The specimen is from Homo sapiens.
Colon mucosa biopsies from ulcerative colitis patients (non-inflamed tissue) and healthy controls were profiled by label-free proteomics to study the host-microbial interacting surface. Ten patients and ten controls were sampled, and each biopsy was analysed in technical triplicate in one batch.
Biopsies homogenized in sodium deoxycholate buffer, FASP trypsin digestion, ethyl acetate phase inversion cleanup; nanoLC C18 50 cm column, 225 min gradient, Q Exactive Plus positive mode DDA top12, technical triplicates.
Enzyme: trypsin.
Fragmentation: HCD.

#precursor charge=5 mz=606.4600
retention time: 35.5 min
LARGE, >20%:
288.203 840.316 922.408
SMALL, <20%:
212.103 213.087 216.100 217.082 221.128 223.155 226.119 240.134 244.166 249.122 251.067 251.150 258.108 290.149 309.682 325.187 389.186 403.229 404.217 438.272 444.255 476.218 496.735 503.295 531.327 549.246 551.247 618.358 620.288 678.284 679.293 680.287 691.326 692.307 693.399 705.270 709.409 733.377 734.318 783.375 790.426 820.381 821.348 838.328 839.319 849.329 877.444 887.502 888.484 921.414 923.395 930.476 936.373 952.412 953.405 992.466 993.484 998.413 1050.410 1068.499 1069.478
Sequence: KMESEEDSNWEKSPDNEDSGDSKDIR at M+1 (prob. 0.45); else KMESEEDSNWEKSPDN(deam)EDSGDSKDIR (prob. 0.40)
A deamidated peptide is hard to tell from a heavier isotope of the unmodified one.
From protein: Golgi phosphoprotein 3-like (GOLPH3L, Q9H4A5)
Location: 20-45
Species: Homo sapiens
Neutral mass: 3027.264 Da (M+1 peak)
Assigned peaks, assuming the first:
m/z 288.203: y(2)+
m/z 309.682: y(5)++
m/z 389.186: b(3)+
m/z 403.229: y(3)+
m/z 476.218: b(4)+
m/z 496.735: y(9)++
m/z 531.327: y(4)+
m/z 618.358: y(5)+
m/z 733.377: y(6)+
m/z 849.329: b(7)+
m/z 877.444: y(8)+
m/z 923.395: y(24)+++
m/z 936.373: b(8)+
m/z 992.466: y(9)+
m/z 1050.410: b(9)+